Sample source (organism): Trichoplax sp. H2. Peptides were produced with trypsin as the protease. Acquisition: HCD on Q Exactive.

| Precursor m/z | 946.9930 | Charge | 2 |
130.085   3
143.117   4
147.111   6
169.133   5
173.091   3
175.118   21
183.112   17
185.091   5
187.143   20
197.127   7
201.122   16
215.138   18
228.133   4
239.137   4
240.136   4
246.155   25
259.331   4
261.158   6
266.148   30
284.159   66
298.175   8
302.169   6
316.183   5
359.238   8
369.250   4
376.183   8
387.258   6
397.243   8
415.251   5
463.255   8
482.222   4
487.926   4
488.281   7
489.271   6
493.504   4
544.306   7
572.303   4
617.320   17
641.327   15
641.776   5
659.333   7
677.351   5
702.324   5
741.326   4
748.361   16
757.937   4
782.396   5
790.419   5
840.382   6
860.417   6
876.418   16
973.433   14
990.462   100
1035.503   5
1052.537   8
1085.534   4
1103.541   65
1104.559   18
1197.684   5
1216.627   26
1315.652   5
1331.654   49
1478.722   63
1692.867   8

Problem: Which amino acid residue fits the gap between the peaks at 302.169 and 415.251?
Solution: Observed difference: 113.082. Matching residue: leucine or isoleucine (L/I). Residue mass: 113.084.

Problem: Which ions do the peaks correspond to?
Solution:
y1 +R 175.118
y2 +A 246.155
y3 +I 359.238
y4 +E 488.281
y5 +E 617.320
y6 +M 748.361
y7 +Q 876.418
y8 +N 990.462
y9 +I 1103.541
y10 +L 1216.627
y11 +D 1331.654
y12 +F 1478.722
y14 +TL 1692.867
b2 +VT 201.122
b3 +T 302.169
b4 +L 415.251
b6 +FD 677.351
y8-NH3 973.433
y9-H2O 1085.534
b2-H2O 183.112
b3-H2O 284.159
b4-H2O 397.243
b5-H2O 544.306
b6-H2O 659.333
a4 387.258
internal TL-CO 187.143
internal TL-H2O 197.127
internal TL 215.138
internal IN 228.133
internal LF 261.158
internal TTL-H2O 298.175
internal TTL 316.183
internal LFD 376.183
internal TTLF 463.255
internal LFDL 489.271

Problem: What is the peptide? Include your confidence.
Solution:
  VTTLFDLINQMEEIAR (prob. 0.99)

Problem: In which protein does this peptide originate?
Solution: Uncharacterized protein (TRIADDRAFT_25995, B3RY95, Trichoplax adhaerens), residues 819 to 834.